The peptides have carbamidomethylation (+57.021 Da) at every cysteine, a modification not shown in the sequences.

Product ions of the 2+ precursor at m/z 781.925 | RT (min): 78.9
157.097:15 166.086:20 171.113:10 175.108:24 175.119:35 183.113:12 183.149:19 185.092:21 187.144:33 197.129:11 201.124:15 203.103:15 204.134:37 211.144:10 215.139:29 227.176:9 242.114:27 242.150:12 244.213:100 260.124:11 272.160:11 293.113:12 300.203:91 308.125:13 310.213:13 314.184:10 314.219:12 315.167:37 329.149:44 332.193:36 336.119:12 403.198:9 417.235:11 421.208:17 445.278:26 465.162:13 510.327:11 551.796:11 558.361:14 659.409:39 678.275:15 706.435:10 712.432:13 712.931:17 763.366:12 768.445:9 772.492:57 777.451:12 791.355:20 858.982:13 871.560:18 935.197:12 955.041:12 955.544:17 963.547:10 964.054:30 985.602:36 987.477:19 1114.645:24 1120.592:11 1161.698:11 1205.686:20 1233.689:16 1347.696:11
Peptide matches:
  LN(deam)GYENVITLIQGK (confidence 0.98)
Modifications: deamidation on N2 | Calculated monoisotopic mass: 1561.8352 Da | Intensity explained: 32% | Protein match: type I protein arginine methyltransferase (EHI_152460, C4LST3) | Residues: 95-108 | Organism: Entamoeba histolytica
Matched peaks: [(772.492, "y7"), (659.409, "y6"), (315.167, "y3-17"), (204.134, "y2"), (332.193, "y3"), (985.602, "y9"), (445.278, "y4"), (1114.645, "y10"), (791.355, "b7"), (987.477, "b9-18"), (871.560, "y8"), (201.124, "a2"), (558.361, "y5"), (465.162, "int. N(deam)GYE"), (763.366, "a7"), (336.119, "int. N(deam)GY"), (314.184, "y3-18")]

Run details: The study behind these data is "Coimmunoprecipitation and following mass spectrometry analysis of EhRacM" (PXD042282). The biological source of the sample is Entamoeba histolytica HM-1:IMSS. The sample: strain: HM-1:IMSS; material: trophozoites; genotype: HA-EhRacM overexpression; treatment: DSP crosslinking; medium: BIS medium; extract: anti-HA co-immunoprecipitation eluate. The protein sample was treated with trypsin for digestion. Measurements were performed with Orbitrap Fusion Lumos as the instrument.